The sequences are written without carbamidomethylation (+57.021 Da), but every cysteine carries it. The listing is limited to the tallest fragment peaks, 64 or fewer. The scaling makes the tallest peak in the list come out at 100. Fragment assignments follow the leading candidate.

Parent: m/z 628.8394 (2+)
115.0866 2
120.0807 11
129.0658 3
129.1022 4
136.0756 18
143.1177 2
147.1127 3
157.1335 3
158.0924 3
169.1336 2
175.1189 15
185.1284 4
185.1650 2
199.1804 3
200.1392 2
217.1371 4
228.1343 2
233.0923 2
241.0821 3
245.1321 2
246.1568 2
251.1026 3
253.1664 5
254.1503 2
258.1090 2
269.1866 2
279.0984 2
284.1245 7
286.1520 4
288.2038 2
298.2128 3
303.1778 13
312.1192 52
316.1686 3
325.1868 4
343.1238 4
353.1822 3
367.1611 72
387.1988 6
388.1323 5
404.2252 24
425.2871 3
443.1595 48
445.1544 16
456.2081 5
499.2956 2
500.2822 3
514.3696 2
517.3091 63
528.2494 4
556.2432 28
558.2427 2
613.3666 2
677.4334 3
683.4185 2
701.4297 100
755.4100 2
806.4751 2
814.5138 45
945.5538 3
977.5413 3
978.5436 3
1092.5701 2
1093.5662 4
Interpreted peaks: 175.1189 -> y1 +R, 246.1568 -> y2 +A, 303.1778 -> y3 +G, 404.2252 -> y4 +T, 517.3091 -> y5 +L, 701.4297 -> y7 +AI, 814.5138 -> y8 +L, 945.5538 -> y9 +M, 241.0821 -> b2 +[Gln->pyro-Glu]-QE, 312.1192 -> b3 +A, 443.1595 -> b4 +M, 556.2432 -> b5 +L, 158.0924 -> y1-NH3, 286.1520 -> y3-NH3, 387.1988 -> y4-NH3, 499.2956 -> y5-H2O, 500.2822 -> y5-NH3, 613.3666 -> y6-NH3, 683.4185 -> y7-H2O, 284.1245 -> a3, 528.2494 -> a5, 129.0658 -> int(GA), 157.1335 -> int(LA-CO), 185.1284 -> int(LA), 217.1371 -> int(ML-CO), 245.1321 -> int(ML), 298.2128 -> int(LAI), 316.1686 -> int(AML)
Proposed sequence: [Gln->pyro-Glu]-QEAMLAILTGAR
Conf.: high, 99%
Error: +3.8 ppm
Matched intensity: 69%
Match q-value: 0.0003
From protein: Nicotinate-nucleotide--dimethylbenzimidazole phosphoribosyltransferase (cobT, A0A857DIK5)
Protein positions: 167-178
Taxon: Dehalobacter restrictus
Precursor neutral mass: 1255.664 Da

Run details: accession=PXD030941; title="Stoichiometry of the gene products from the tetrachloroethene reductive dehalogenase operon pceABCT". The sample analysed here came from Dehalobacter restrictus. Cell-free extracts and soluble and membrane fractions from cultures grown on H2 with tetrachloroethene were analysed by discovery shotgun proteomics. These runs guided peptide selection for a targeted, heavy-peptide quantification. The enzyme used for digestion was trypsin. The spectra come from Orbitrap Exploris 480, and fragmentation was by HCD.